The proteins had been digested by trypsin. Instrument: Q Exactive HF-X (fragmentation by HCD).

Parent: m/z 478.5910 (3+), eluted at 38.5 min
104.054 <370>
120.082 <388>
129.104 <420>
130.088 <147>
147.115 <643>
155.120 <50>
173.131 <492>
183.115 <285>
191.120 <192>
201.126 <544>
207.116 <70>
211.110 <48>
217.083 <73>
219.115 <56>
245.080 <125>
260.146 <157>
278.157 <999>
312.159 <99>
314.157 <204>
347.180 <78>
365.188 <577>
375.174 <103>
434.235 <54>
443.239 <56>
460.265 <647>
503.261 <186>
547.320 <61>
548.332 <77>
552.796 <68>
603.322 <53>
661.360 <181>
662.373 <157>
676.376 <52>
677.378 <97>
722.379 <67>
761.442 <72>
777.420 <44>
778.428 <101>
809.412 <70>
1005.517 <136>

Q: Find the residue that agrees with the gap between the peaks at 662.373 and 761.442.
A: The interval measures 99.069 and matches valine (V), residue mass 99.068.

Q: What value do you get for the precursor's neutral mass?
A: 1432.751 Da, i.e. (m/z − 1.00728) × 3.

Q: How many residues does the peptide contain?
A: Residue count: 13.

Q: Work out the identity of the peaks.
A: 147.115 y1, 548.332 y5, 662.373 y6, 761.442 y7, 1005.517 y9, 503.261 y9++, 552.796 y10++, 603.322 y11++, 129.104 y1-H2O, 130.088 y1-NH3, 460.265 y4-NH3, 211.110 b2-H2O, 312.159 b3-H2O, 201.126 a2, 104.054 immonium M

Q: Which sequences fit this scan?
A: EVTVDEVNAAMKK
Est. probability: 85%
Competing matches: something unlisted 15%

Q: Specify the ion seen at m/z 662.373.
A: m/z 662.373 is y6: the last 6 residues (NAAMKK), charge 1+.

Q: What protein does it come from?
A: Glyceraldehyde-3-phosphate dehydrogenase (gap, A0AB35FY40, Leuconostoc gelidum), residues 257 to 269; number of other genes with the same peptide: 1.